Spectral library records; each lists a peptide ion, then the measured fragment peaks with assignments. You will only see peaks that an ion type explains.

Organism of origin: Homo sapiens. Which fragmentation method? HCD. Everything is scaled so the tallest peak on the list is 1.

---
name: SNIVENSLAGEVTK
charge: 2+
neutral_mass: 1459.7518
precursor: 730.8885
data:
- {mz: 102.055, rel: 0.03, label: "immonium E"}
- {mz: 129.103, rel: 0.06, label: "y1-H2O"}
- {mz: 130.087, rel: 0.04, label: "y1-NH3"}
- {mz: 147.114, rel: 0.08, label: "y1"}
- {mz: 174.088, rel: 0.03, label: "a2"}
- {mz: 185.057, rel: 0.06, label: "b2-NH3"}
- {mz: 185.166, rel: 0.08, label: "int. IV-CO"}
- {mz: 201.125, rel: 0.03, label: "int. SL"}
- {mz: 202.084, rel: 1.00, label: "b2"}
- {mz: 213.161, rel: 0.07, label: "int. IV"}
- {mz: 228.136, rel: 0.03, label: "int. NI"}
- {mz: 229.120, rel: 0.04, label: "int. VE"}
- {mz: 242.151, rel: 0.29, label: "int. LAG"}
- {mz: 248.162, rel: 0.08, label: "y2"}
- {mz: 287.173, rel: 0.09, label: "a3"}
- {mz: 298.141, rel: 0.04, label: "b3-NH3"}
- {mz: 315.168, rel: 0.43, label: "b3"}
- {mz: 347.231, rel: 0.06, label: "y3"}
- {mz: 414.237, rel: 0.06, label: "b4"}
- {mz: 444.211, rel: 0.03, label: "int. ENSL"}
- {mz: 476.275, rel: 0.03, label: "y4"}
- {mz: 515.284, rel: 0.03, label: "y5-H2O"}
- {mz: 533.297, rel: 0.12, label: "y5"}
- {mz: 543.286, rel: 0.03, label: "b5"}
- {mz: 604.334, rel: 0.14, label: "y6"}
- {mz: 717.421, rel: 0.06, label: "y7"}
- {mz: 804.455, rel: 0.08, label: "y8"}
- {mz: 901.469, rel: 0.03, label: "y9-NH3"}
- {mz: 918.495, rel: 0.16, label: "y9"}
- {mz: 1029.530, rel: 0.04, label: "y10-H2O"}
- {mz: 1047.539, rel: 0.25, label: "y10"}
- {mz: 1146.606, rel: 0.18, label: "y11"}
Conf.: 99%

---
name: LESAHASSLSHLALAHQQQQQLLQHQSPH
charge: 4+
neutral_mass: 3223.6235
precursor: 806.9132
data:
- {mz: 235.118, rel: 0.41, label: "y2-H2O"}
- {mz: 243.132, rel: 0.38, label: "b2"}
- {mz: 253.129, rel: 0.76, label: "y2"}
- {mz: 340.159, rel: 0.34, label: "y3"}
- {mz: 392.179, rel: 0.42, label: "b8^2"}
- {mz: 510.265, rel: 0.35, label: "a5"}
- {mz: 538.260, rel: 0.41, label: "b5"}
- {mz: 551.762, rel: 0.33, label: "b11-H2O^2"}
- {mz: 560.770, rel: 0.53, label: "b11^2"}
- {mz: 605.275, rel: 0.68, label: "y5"}
- {mz: 609.295, rel: 0.42, label: "b6"}
- {mz: 617.315, rel: 0.39, label: "b12^2"}
- {mz: 652.829, rel: 0.73, label: "b13^2"}
- {mz: 670.672, rel: 0.31, label: "b19^3"}
- {mz: 716.310, rel: 0.40, label: "y6-NH3"}
- {mz: 733.342, rel: 0.33, label: "y6"}
- {mz: 746.382, rel: 0.48, label: "y27^4"}
- {mz: 746.626, rel: 0.57, label: "y27^4 iso1"}
- {mz: 746.876, rel: 0.70, label: "y27^4 iso2"}
- {mz: 756.039, rel: 0.18, label: "b21^3"}
- {mz: 802.652, rel: 0.32, label: "precursor-NH3^4"}
- {mz: 802.908, rel: 0.54, label: "precursor-NH3^4 iso1"}
- {mz: 803.158, rel: 1.00, label: "precursor-NH3^4 iso2"}
- {mz: 846.413, rel: 0.43, label: "y7"}
- {mz: 868.924, rel: 0.42, label: "y14^2"}
- {mz: 869.429, rel: 0.50, label: "y14^2 iso1"}
- {mz: 896.449, rel: 0.47, label: "b9"}
- {mz: 904.459, rel: 0.20, label: "y15^2"}
- {mz: 942.477, rel: 0.53, label: "y8-NH3"}
- {mz: 959.499, rel: 0.37, label: "y8"}
- {mz: 962.490, rel: 0.36, label: "b26^3"}
- {mz: 965.463, rel: 0.19, label: "b10-H2O"}
- {mz: 966.475, rel: 0.21, label: "b10-H2O iso1"}
- {mz: 983.478, rel: 0.44, label: "b10"}
- {mz: 991.497, rel: 0.36, label: "b27^3"}
- {mz: 1053.043, rel: 0.36, label: "y18^2"}
- {mz: 1069.536, rel: 0.32, label: "b20^2"}
- {mz: 1070.525, rel: 0.33, label: "y9-NH3"}
Conf.: 99%

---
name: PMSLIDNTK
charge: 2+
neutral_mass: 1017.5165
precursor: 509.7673
data:
- {mz: 129.102, rel: 0.08, label: "y1-H2O"}
- {mz: 130.087, rel: 0.03, label: "y1-NH3"}
- {mz: 147.113, rel: 0.07, label: "y1"}
- {mz: 173.129, rel: 0.02, label: "int. SL-CO"}
- {mz: 201.106, rel: 0.68, label: "a2"}
- {mz: 201.123, rel: 0.04, label: "int. SL"}
- {mz: 216.098, rel: 0.01, label: "int. NT"}
- {mz: 219.080, rel: 0.02, label: "int. MS"}
- {mz: 229.101, rel: 0.30, label: "b2"}
- {mz: 248.161, rel: 0.05, label: "y2"}
- {mz: 296.197, rel: 0.02, label: "int. SLI-H2O"}
- {mz: 298.121, rel: 0.03, label: "b3-H2O"}
- {mz: 314.154, rel: 0.03, label: "int. MSL-H2O"}
- {mz: 314.205, rel: 0.01, label: "int. SLI"}
- {mz: 316.133, rel: 0.14, label: "b3"}
- {mz: 331.125, rel: 0.03, label: "int. DNT"}
- {mz: 332.166, rel: 0.02, label: "int. MSL"}
- {mz: 343.161, rel: 0.01, label: "int. IDN"}
- {mz: 344.194, rel: 0.02, label: "y3-H2O"}
- {mz: 345.177, rel: 0.04, label: "y3-NH3"}
- {mz: 362.204, rel: 0.15, label: "y3"}
- {mz: 401.222, rel: 0.02, label: "a4"}
- {mz: 411.206, rel: 0.05, label: "b4-H2O"}
- {mz: 429.217, rel: 0.06, label: "b4"}
- {mz: 459.219, rel: 0.02, label: "y4-H2O"}
- {mz: 460.202, rel: 0.05, label: "y4-NH3"}
- {mz: 477.231, rel: 0.20, label: "y4"}
- {mz: 500.762, rel: 0.09, label: "precursor-H2O^2"}
- {mz: 542.298, rel: 0.02, label: "b5"}
- {mz: 573.294, rel: 0.03, label: "y5-NH3"}
- {mz: 590.315, rel: 0.22, label: "y5"}
- {mz: 657.326, rel: 0.03, label: "b6"}
- {mz: 703.398, rel: 0.13, label: "y6"}
- {mz: 772.421, rel: 0.07, label: "y7-H2O"}
- {mz: 790.431, rel: 1.00, label: "y7"}
- {mz: 903.459, rel: 0.07, label: "y8-H2O"}
- {mz: 921.472, rel: 0.45, label: "y8"}
Conf.: 99%

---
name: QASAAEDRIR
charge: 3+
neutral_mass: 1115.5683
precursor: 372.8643
data:
- {mz: 84.045, rel: 0.14, label: "immonium E-H2O"}
- {mz: 86.097, rel: 0.18, label: "immonium L/I"}
- {mz: 88.040, rel: 0.02, label: "immonium D"}
- {mz: 101.071, rel: 0.09, label: "a1"}
- {mz: 102.055, rel: 0.04, label: "immonium E"}
- {mz: 112.087, rel: 0.02, label: "immonium R-NH3"}
- {mz: 115.087, rel: 0.04, label: "int. AA-CO"}
- {mz: 131.082, rel: 0.14, label: "int. AS-CO"}
- {mz: 143.082, rel: 0.04, label: "int. AA"}
- {mz: 159.077, rel: 0.11, label: "int. AS"}
- {mz: 172.108, rel: 0.07, label: "a2"}
- {mz: 175.119, rel: 0.10, label: "y1"}
- {mz: 182.092, rel: 0.04, label: "b2-H2O"}
- {mz: 183.077, rel: 0.10, label: "b2-NH3"}
- {mz: 200.103, rel: 0.03, label: "b2"}
- {mz: 222.656, rel: 0.13, label: "y3^2"}
- {mz: 270.107, rel: 0.05, label: "b3-NH3"}
- {mz: 280.169, rel: 0.24, label: "y4^2"}
- {mz: 306.498, rel: 0.03, label: "y8^3"}
- {mz: 340.161, rel: 0.02, label: "b4-H2O"}
- {mz: 344.691, rel: 0.07, label: "y5^2"}
- {mz: 366.860, rel: 1.00, label: "precursor-H2O^3"}
- {mz: 380.209, rel: 0.57, label: "y6^2"}
- {mz: 406.190, rel: 0.02, label: "b8-H2O^2"}
- {mz: 411.199, rel: 0.03, label: "b5-H2O"}
- {mz: 415.728, rel: 0.40, label: "y7^2"}
- {mz: 450.238, rel: 0.05, label: "y8-H2O^2"}
- {mz: 459.244, rel: 0.84, label: "y8^2"}
- {mz: 494.763, rel: 0.19, label: "y9^2"}
- {mz: 540.242, rel: 0.04, label: "b6-H2O"}
- {mz: 542.307, rel: 0.03, label: "y4-NH3"}
- {mz: 671.351, rel: 0.03, label: "y5-NH3"}
- {mz: 742.381, rel: 0.04, label: "y6-NH3"}
Conf.: 99%

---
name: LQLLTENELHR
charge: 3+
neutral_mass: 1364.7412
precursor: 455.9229
data:
- {mz: 110.072, rel: 0.07, label: "immonium H"}
- {mz: 175.120, rel: 0.63, label: "y1"}
- {mz: 187.145, rel: 0.11, label: "int. LT-CO"}
- {mz: 197.129, rel: 0.23, label: "int. LT-H2O"}
- {mz: 199.181, rel: 0.75, label: "int. LL-CO"}
- {mz: 203.103, rel: 0.14, label: "int. TE-CO"}
- {mz: 213.088, rel: 0.06, label: "int. TE-H2O"}
- {mz: 214.155, rel: 0.10, label: "a2"}
- {mz: 215.140, rel: 0.12, label: "int. LT"}
- {mz: 224.140, rel: 0.11, label: "b2-H2O"}
- {mz: 225.124, rel: 0.52, label: "b2-NH3"}
- {mz: 226.083, rel: 0.05, label: "int. EN-H2O"}
- {mz: 227.176, rel: 0.21, label: "int. LL"}
- {mz: 231.098, rel: 0.17, label: "int. TE"}
- {mz: 242.151, rel: 0.83, label: "b2"}
- {mz: 244.093, rel: 0.06, label: "int. EN"}
- {mz: 268.652, rel: 0.05, label: "y4-H2O^2"}
- {mz: 294.168, rel: 0.06, label: "y2-H2O"}
- {mz: 295.153, rel: 0.04, label: "y2-NH3"}
- {mz: 310.215, rel: 0.08, label: "int. LLT-H2O"}
- {mz: 312.179, rel: 0.51, label: "y2"}
- {mz: 328.224, rel: 0.06, label: "int. LLT"}
- {mz: 334.679, rel: 0.05, label: "y5^2"}
- {mz: 338.207, rel: 0.08, label: "b3-NH3"}
- {mz: 345.142, rel: 0.05, label: "int. TEN"}
- {mz: 355.235, rel: 0.17, label: "b3"}
- {mz: 390.192, rel: 0.10, label: "y6-H2O^2"}
- {mz: 399.199, rel: 0.05, label: "y6^2"}
- {mz: 425.263, rel: 0.52, label: "y3"}
- {mz: 440.719, rel: 0.06, label: "y7-H2O^2"}
- {mz: 441.217, rel: 0.06, label: "y7-H2O^2 iso1"}
- {mz: 449.724, rel: 0.32, label: "y7^2"}
- {mz: 497.262, rel: 0.06, label: "y8-H2O^2"}
- {mz: 506.267, rel: 0.17, label: "y8^2"}
- {mz: 536.296, rel: 0.11, label: "y4-H2O"}
- {mz: 553.803, rel: 0.05, label: "y9-H2O^2"}
- {mz: 554.306, rel: 0.27, label: "y4"}
- {mz: 562.810, rel: 0.07, label: "y9^2"}
- {mz: 563.311, rel: 0.07, label: "y9^2 iso1"}
- {mz: 617.836, rel: 0.06, label: "y10-H2O^2"}
- {mz: 618.328, rel: 0.11, label: "y10-NH3^2"}
- {mz: 651.321, rel: 0.09, label: "y5-NH3"}
- {mz: 668.349, rel: 0.73, label: "y5"}
- {mz: 779.383, rel: 0.08, label: "y6-H2O"}
- {mz: 797.393, rel: 0.43, label: "y6"}
- {mz: 880.428, rel: 0.06, label: "y7-H2O"}
- {mz: 881.418, rel: 0.11, label: "y7-NH3"}
- {mz: 898.440, rel: 1.00, label: "y7"}
- {mz: 1011.526, rel: 0.18, label: "y8"}
Conf.: 99%

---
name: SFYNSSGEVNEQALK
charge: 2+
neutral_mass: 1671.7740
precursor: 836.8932
data:
- {mz: 120.081, rel: 0.12, label: "immonium F"}
- {mz: 129.102, rel: 0.10, label: "y1-H2O"}
- {mz: 130.086, rel: 0.08, label: "y1-NH3"}
- {mz: 136.075, rel: 0.95, label: "immonium Y"}
- {mz: 147.112, rel: 0.18, label: "y1"}
- {mz: 202.081, rel: 0.12, label: "int. NS"}
- {mz: 207.112, rel: 1.00, label: "a2"}
- {mz: 235.106, rel: 0.61, label: "b2"}
- {mz: 244.092, rel: 0.05, label: "int. NE"}
- {mz: 250.118, rel: 0.06, label: "int. YN-CO"}
- {mz: 260.196, rel: 0.12, label: "y2"}
- {mz: 278.113, rel: 0.41, label: "int. YN"}
- {mz: 283.143, rel: 0.05, label: "int. FY-CO"}
- {mz: 311.136, rel: 0.05, label: "int. FY"}
- {mz: 331.233, rel: 0.18, label: "y3"}
- {mz: 347.135, rel: 0.05, label: "int. YNS-H2O"}
- {mz: 365.144, rel: 0.10, label: "int. YNS"}
- {mz: 372.151, rel: 0.05, label: "int. NEQ"}
- {mz: 380.160, rel: 0.05, label: "b3-H2O"}
- {mz: 398.169, rel: 0.17, label: "b3"}
- {mz: 442.268, rel: 0.06, label: "y4-NH3"}
- {mz: 443.187, rel: 0.07, label: "int. NEQA"}
- {mz: 459.291, rel: 0.19, label: "y4"}
- {mz: 512.211, rel: 0.08, label: "b4"}
- {mz: 581.232, rel: 0.05, label: "b5-H2O"}
- {mz: 582.220, rel: 0.05, label: "b5-NH3"}
- {mz: 588.335, rel: 0.12, label: "y5"}
- {mz: 599.245, rel: 0.07, label: "b5"}
- {mz: 702.377, rel: 0.43, label: "y6"}
- {mz: 711.327, rel: 0.08, label: "y13-NH3^2"}
- {mz: 719.842, rel: 0.03, label: "y13^2"}
- {mz: 801.445, rel: 0.35, label: "y7"}
- {mz: 930.488, rel: 0.17, label: "y8"}
- {mz: 987.506, rel: 0.64, label: "y9"}
- {mz: 1074.541, rel: 0.63, label: "y10"}
- {mz: 1143.557, rel: 0.07, label: "y11-H2O"}
- {mz: 1144.542, rel: 0.06, label: "y11-NH3"}
- {mz: 1161.569, rel: 0.61, label: "y11"}
- {mz: 1257.595, rel: 0.06, label: "y12-H2O"}
- {mz: 1258.595, rel: 0.17, label: "y12-NH3"}
- {mz: 1275.615, rel: 0.45, label: "y12"}
- {mz: 1421.659, rel: 0.05, label: "y13-NH3"}
- {mz: 1438.685, rel: 0.17, label: "y13"}
Conf.: 99%